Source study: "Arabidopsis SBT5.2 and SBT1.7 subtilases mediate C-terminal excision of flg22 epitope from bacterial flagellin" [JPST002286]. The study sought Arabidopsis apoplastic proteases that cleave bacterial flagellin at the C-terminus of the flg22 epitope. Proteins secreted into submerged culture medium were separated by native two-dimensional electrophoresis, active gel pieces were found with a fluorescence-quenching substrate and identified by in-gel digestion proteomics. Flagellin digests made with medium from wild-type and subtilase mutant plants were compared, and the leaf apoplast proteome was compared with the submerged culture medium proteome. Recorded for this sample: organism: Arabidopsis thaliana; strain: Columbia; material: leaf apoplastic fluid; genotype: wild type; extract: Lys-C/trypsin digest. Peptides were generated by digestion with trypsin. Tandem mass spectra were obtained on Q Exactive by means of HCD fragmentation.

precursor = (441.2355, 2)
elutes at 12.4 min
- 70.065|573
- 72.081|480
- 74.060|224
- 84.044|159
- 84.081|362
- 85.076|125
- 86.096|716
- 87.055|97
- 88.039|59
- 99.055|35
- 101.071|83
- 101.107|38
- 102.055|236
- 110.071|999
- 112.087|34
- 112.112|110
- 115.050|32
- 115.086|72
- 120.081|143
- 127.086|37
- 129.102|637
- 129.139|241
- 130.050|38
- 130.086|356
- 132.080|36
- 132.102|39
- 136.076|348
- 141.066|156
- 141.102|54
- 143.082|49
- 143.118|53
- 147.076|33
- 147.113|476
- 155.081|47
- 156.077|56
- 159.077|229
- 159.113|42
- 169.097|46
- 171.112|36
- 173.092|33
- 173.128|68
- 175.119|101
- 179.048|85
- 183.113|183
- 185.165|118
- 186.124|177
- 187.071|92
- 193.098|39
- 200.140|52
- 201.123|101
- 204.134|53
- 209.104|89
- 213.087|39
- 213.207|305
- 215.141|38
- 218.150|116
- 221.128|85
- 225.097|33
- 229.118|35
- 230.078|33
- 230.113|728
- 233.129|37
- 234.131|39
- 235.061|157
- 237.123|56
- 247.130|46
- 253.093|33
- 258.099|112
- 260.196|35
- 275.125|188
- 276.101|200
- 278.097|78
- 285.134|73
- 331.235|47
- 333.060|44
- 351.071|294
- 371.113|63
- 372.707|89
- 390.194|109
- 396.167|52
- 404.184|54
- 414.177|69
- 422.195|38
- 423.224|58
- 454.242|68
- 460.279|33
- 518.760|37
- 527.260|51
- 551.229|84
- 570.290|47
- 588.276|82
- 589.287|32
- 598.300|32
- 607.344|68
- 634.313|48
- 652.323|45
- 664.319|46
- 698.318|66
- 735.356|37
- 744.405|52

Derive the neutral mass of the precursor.
880.456 Da. Working: subtract the proton mass 1.00728 from the m/z, then multiply by 2.

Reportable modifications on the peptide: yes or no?
Modifications to report: none.

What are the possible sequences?
HHFELAK (confidence 0.99)

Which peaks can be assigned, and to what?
{"110.071": "imm(H)", "86.096": "imm(L/I)", "129.102": "y1-H2O", "147.113": "y1", "84.081": "imm(K-NH3)", "130.086": "y1-NH3", "102.055": "imm(E)", "275.125": "b2", "84.044": "imm(E-H2O)", "120.081": "imm(F)", "218.150": "y2", "201.123": "y2-NH3", "372.707": "y6++", "414.177": "internal HFE", "607.344": "y5", "404.184": "b3-H2O", "744.405": "y6", "396.167": "internal HFE-H2O", "200.140": "y2-H2O", "527.260": "internal HFEL", "331.235": "y3", "664.319": "b5", "247.130": "a2", "101.107": "imm(K)", "422.195": "b3", "735.356": "b6", "460.279": "y4"}

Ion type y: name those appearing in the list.
y1, y2, y3, y4, y5 and y6.

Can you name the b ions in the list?
b2, b3, b5 and b6.